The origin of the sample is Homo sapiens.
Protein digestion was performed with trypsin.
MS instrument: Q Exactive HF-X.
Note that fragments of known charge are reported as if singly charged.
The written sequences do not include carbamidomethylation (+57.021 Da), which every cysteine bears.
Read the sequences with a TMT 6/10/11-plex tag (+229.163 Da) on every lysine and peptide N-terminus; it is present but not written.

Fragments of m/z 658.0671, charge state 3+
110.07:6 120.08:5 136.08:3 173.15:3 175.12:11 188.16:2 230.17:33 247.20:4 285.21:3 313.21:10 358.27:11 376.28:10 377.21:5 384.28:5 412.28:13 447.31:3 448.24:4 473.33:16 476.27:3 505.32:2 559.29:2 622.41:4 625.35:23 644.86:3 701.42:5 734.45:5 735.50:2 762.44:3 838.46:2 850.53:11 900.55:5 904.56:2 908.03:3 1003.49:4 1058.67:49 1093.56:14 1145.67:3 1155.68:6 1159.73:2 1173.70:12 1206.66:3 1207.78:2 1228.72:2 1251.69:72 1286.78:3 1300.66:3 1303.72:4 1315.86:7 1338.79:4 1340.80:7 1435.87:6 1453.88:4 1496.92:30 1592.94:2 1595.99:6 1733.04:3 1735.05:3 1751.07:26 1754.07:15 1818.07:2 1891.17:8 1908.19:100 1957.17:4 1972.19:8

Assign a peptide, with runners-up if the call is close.
M(ox)VPLLN(deam)KNNPK, almost certain

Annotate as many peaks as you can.
y1 (376.28); y2 (473.33); y4 (701.42); y5 (1058.67); y6 (1173.70); y7 (1286.78); y9 (1496.92); y10 (1595.99); b1 (377.21); b2 (476.27); y1-H2O (358.27); b2-CH4SO (412.28); b4-CH4SO (622.41); b5-CH4SO (735.50); b6-CH4SO (850.53); b7-CH4SO (1207.78); b9-CH4SO (1435.87); prec (1972.19); cleaved tag (230.17)

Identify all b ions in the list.
b1 and b2.

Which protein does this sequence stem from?
Junction plakoglobin (JUP, P14923), residues 273 to 283.